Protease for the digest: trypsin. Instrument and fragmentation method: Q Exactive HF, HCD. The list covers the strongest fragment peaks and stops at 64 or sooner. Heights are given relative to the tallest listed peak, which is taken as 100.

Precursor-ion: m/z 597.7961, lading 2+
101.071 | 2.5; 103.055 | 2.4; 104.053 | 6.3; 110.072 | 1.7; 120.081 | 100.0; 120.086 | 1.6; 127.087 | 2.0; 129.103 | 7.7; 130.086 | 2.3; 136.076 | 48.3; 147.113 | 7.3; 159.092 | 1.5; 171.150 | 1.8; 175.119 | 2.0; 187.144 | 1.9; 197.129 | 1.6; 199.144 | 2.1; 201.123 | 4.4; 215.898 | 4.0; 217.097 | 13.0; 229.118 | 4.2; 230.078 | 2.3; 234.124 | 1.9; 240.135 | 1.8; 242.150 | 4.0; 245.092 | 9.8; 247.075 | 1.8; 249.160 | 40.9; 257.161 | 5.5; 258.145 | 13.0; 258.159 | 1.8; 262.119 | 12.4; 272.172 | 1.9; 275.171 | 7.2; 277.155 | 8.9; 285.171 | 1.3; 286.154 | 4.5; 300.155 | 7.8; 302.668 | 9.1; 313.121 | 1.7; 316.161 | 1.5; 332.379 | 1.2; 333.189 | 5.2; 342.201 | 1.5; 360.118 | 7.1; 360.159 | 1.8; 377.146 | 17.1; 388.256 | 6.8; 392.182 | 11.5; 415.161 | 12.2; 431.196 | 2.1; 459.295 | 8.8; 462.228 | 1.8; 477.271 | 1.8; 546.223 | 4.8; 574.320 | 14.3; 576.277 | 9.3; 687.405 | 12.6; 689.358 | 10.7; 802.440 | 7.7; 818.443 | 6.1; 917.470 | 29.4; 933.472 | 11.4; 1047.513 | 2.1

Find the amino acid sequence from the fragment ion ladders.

A precursor at m/z 597.7961 with charge 2+ means a neutral mass of 1193.578 Da.

Take water plus a proton (19.018) as the start and read the y series from the C-terminus:
y1 147.113: +128.095 = K
y2 275.171: +128.058 = Q
y3 388.256: +113.085 = L/I
y4 459.295: +71.039 = A
y5 574.320: +115.025 = D
y6 687.405: +113.085 = L/I
y7 818.443: +131.038 = M
y8 933.472: +115.029 = D
y9 1047.513: +114.041 = N
Taking the last y ion from MH+ leaves 147.07 = F

With a proton (1.007) as the starting point, the b ladder from the N-terminus reads:
b2 262.119: +261.112 = a gap, perhaps F + N
b3 377.146: +115.027 = D

The spectrum is assigned to FNDMIDALQK, calculated mass 1193.575 Da. Telling L from I takes more than these masses.

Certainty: 0.99
Matched peaks:
101.071 → imm. Q
104.053 → imm. M
120.081 → imm. F
129.103 → y1-H2O
130.086 → y1-NH3
147.113 → y1
201.123 → internal ID-CO
229.118 → internal ID
230.078 → internal ND
234.124 → a2
242.150 → internal LQ
245.092 → b2-NH3
247.075 → internal DM
257.161 → y2-H2O
258.145 → y2-NH3
262.119 → b2
275.171 → y2
300.155 → internal IDA
360.118 → b3-NH3
360.159 → internal DMI
377.146 → b3
388.256 → y3
431.196 → internal MIDA
459.295 → y4
574.320 → y5
687.405 → y6
818.443 → y7
933.472 → y8
1047.513 → y9